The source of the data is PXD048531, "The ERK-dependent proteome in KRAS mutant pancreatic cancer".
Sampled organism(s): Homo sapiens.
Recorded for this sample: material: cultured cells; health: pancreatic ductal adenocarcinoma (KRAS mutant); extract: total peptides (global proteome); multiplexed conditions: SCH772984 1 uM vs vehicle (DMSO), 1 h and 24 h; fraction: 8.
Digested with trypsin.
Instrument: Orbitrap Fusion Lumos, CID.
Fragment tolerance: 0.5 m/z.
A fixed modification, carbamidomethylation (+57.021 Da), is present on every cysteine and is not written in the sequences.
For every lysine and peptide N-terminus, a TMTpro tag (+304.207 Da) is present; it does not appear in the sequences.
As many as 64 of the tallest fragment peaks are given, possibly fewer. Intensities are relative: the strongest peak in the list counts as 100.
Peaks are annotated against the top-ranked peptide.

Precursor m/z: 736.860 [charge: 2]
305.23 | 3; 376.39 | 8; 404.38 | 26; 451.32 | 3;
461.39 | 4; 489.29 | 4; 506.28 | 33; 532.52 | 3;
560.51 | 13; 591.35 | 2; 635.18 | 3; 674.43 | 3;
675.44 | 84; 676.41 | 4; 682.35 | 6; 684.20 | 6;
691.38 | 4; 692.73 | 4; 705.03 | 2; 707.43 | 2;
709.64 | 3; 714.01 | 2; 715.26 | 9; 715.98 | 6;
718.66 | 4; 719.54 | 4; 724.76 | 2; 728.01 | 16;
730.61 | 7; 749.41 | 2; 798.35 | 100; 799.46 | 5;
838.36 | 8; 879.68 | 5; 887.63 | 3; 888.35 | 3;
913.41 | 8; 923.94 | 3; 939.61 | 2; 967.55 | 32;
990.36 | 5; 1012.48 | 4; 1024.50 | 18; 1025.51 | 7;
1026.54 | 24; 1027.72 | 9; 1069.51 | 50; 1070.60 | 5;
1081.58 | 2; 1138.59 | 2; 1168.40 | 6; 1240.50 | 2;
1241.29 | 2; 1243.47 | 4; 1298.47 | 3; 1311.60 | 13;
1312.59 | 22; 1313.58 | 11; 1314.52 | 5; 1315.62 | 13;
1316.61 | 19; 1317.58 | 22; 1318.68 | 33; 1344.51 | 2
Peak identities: a1 at 376.39 | b1 at 404.38 | b2 at 461.39 | y5-NH3 at 489.29 | y5 at 506.28 | a3 at 532.52 | b3 at 560.51 | b4 at 675.44 | b4 isotope at 676.41 | parent-H2O^2+ at 728.01 | y7 at 798.35 | y7 isotope at 799.46 | y8 at 913.41 | a6 at 939.61 | b6 at 967.55 | y9 at 1012.48 | b7 at 1024.50 | b7 isotope at 1025.51 | y10 at 1069.51 | y10 isotope at 1070.60 | b8 at 1081.58 | b9 at 1138.59
Proposed peptide: VGVDYEGGGCR, probability 0.99
Modifications: only the fixed ones; Chemical formula: C55[13C]7H98N16[15N]2O21S; Monoisotopic mass: 1471.7050 Da; Cleavages seen: 8 of 10; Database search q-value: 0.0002; Protein: Procollagen-lysine,2-oxoglutarate 5-dioxygenase 1 (PLOD1, Q02809); Location: 671-681; Protein's organism: Homo sapiens; Measured neutral mass: 1471.705 Da